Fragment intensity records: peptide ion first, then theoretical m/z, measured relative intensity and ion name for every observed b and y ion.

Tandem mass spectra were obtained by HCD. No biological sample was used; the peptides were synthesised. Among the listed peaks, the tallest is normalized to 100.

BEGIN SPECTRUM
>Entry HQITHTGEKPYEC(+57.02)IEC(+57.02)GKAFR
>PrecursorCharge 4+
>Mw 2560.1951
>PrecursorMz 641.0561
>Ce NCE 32
mass/charge  Int.  label
175.119  45  y1
266.125  51  b2
309.161  22  b5(2+)
359.685  18  b6(2+)
369.689  36  y6(2+)
379.209  15  b3
393.224  26  y3
480.257  14  b4
490.753  13  y8(2+)
510.567  15  y12(3+)
516.765  49  b9(2+)
527.909  21  b13(3+)
553.266  21  y13(3+)
565.291  20  b10(2+)
570.768  24  y9(2+)
578.341  42  y5
615.287  13  y15(3+)
617.315  17  b5
635.289  65  y10(2+)
648.970  16  y16(3+)
711.344  15  b12(2+)
728.338  18  y18(3+)
738.372  80  y6
765.347  100  y12(2+)
766.033  27  y19(3+)
775.385  15  b7
791.359  28  b13(2+)
808.719  21  y20(3+)
867.414  79  y7
904.427  36  b8
912.423  22  b15(2+)
922.427  23  y15(2+)
980.498  14  y8
1140.529  15  y9
END SPECTRUM

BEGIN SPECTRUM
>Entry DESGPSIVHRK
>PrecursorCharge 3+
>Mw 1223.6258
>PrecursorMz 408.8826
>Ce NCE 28
mass/charge  Int.  label
147.113  55  y1
245.077  24  b2
270.174  5  y4(2+)
303.214  5  y2
326.716  4  y5(2+)
418.759  47  y7(2+)
440.273  25  y3
447.269  50  y8(2+)
490.785  100  y9(2+)
539.341  46  y4
652.425  17  y5
739.457  21  y6
END SPECTRUM

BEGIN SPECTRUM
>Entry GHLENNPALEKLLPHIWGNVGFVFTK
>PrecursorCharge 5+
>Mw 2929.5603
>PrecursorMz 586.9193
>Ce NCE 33
mass/charge  Int.  label
147.113  26  y1
195.088  71  b2
247.652  10  y4(2+)
248.160  54  y2
308.172  28  b3
321.186  10  y5(2+)
333.154  8  b6(2+)
349.697  3  y6(2+)
381.680  13  b7(2+)
395.229  100  y3
417.199  11  b8(2+)
437.214  9  b4
473.741  5  b9(2+)
494.297  75  y4
551.257  8  b5
555.302  32  b15(3+)
592.997  11  b16(3+)
641.366  52  y5
655.023  7  b17(3+)
658.852  14  b12(2+)
665.300  42  b6
674.030  28  b18(3+)
698.387  79  y6
712.045  60  b19(3+)
715.394  13  b13(2+)
763.920  6  b14(2+)
764.075  11  b21(3+)
832.449  20  b15(2+)
833.390  15  b8
888.991  14  b16(2+)
946.474  9  b9
1075.517  11  b10
1145.608  4  b21(2+)
END SPECTRUM

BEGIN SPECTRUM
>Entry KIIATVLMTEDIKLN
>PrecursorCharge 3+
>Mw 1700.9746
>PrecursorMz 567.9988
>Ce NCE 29
mass/charge  Int.  label
133.061  84  y1
242.186  17  b2
246.145  8  y2
355.270  9  b3
374.240  31  y3
416.724  25  y7(2+)
482.244  10  y8(2+)
486.302  14  b9(2+)
487.324  25  y4
527.355  14  b5
602.351  40  y5
626.424  100  b6
731.393  41  y6
739.508  96  b7
785.468  11  b14(2+)
832.441  63  y7
870.548  28  b8
963.482  22  y8
END SPECTRUM

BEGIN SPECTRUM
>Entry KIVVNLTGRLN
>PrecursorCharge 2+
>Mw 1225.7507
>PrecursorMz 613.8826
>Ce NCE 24
mass/charge  Int.  label
133.061  61  y1
242.186  77  b2
246.145  26  y2
341.255  46  b3
440.323  39  b4
459.267  28  y4
491.314  20  b9(2+)
547.856  69  b10(2+)
554.366  14  b5
560.315  53  y5
667.450  19  b6
673.399  23  y6
768.498  12  b7
787.442  75  y7
886.510  60  y8
985.579  100  y9
1098.663  29  y10
END SPECTRUM